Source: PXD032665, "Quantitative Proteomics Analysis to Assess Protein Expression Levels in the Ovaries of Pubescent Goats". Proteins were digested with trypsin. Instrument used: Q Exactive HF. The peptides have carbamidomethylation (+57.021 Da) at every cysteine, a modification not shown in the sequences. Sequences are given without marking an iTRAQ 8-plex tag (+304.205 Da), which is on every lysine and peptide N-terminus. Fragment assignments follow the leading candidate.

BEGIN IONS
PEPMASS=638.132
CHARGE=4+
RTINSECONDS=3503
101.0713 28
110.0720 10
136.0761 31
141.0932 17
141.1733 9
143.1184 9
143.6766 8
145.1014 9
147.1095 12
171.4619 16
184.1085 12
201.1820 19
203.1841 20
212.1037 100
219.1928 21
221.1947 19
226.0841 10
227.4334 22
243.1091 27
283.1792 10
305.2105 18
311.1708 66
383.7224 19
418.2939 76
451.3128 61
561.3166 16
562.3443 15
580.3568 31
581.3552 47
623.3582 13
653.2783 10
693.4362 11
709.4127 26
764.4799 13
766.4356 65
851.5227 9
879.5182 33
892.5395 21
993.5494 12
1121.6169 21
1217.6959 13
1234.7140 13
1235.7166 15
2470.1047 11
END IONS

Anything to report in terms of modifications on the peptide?
No, nothing to report.

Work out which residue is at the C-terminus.
Lysine, symbol K.

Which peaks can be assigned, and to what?
  451.31 y1 +K
  580.36 y2 +E
  693.44 y3 +L
  764.48 y4 +A
  892.54 y5 +Q
  418.29 b1 +L
  581.36 b2 +Y
  709.41 b3 +Q
  766.44 b4 +G
  879.52 b5 +I
  1121.62 b7 +NQ
  562.34 y2-H2O
  851.52 a5
  184.11 internal-PN-CO
  212.10 internal-PN
  243.11 internal-NQ
  311.17 internal-PNV
  101.07 imm. Q
  136.08 imm. Y
  305.21 tag ion

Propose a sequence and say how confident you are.
  LYQGINQLPNVIQALEK (confidence 90%)